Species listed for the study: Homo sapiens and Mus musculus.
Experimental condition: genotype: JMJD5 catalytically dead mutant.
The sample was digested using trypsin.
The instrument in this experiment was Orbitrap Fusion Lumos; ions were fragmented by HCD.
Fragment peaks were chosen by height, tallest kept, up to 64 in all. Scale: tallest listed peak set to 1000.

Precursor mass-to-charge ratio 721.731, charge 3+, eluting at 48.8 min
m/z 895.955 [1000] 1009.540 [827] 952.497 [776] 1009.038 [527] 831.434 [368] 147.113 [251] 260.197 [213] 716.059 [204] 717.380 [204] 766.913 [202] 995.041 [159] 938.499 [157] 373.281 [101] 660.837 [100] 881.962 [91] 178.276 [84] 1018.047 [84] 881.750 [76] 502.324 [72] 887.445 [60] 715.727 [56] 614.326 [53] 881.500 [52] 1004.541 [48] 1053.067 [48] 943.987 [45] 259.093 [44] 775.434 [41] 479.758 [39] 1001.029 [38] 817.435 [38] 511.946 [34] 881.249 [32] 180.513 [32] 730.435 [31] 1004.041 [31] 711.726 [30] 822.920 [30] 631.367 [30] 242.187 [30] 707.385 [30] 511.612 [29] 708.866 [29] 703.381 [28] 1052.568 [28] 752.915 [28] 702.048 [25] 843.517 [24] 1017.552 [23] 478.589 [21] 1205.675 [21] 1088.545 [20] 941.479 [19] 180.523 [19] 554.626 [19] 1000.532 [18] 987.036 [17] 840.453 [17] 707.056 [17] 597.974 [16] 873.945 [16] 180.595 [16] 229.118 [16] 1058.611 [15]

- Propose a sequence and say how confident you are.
  * RSLQESTRFSQLVEELLK: almost certain

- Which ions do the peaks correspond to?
  m/z 147.113: y1
m/z 260.197: y2
m/z 373.281: y3
m/z 502.324: y4
m/z 631.367: y5
m/z 730.435: y6
m/z 843.517: y7
m/z 1058.611: y9
m/z 1205.675: y10
m/z 775.434: y13++
m/z 1004.041: y17++
m/z 614.326: b5
m/z 479.758: b8++
m/z 660.837: b11++
m/z 717.380: b12++
m/z 766.913: b13++
m/z 831.434: b14++
m/z 895.955: b15++
m/z 952.497: b16++
m/z 1009.038: b17++
m/z 242.187: y2-H2O
m/z 995.041: y17-H2O++
m/z 941.479: b8-NH3
m/z 1088.545: b9-NH3
m/z 708.866: b12-NH3++
m/z 822.920: b14-NH3++
m/z 887.445: b15-NH3++
m/z 943.987: b16-NH3++
m/z 1000.532: b17-NH3++
m/z 715.727: precursor-H2O+++
m/z 716.059: precursor-NH3+++
m/z 229.118: internal VE
m/z 259.093: internal EE
m/z 1001.029: b17-NH3++ iso1
m/z 1004.541: y17++ iso1
m/z 1009.540: b17++ iso1

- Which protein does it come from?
  Breast cancer type 1 susceptibility protein (BRCA1, P38398, Homo sapiens), residues 71 to 88.

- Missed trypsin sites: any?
  2; cleavage was missed after R1 and R8.

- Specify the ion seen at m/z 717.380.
  Peak m/z 717.380 -> b12++: the first 12 residues (RSLQESTRFSQL), charge 2+.

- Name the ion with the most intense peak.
  What appears at m/z 895.955 is b15++, namely the first 15 residues (RSLQESTRFSQLVEE), charge 2+.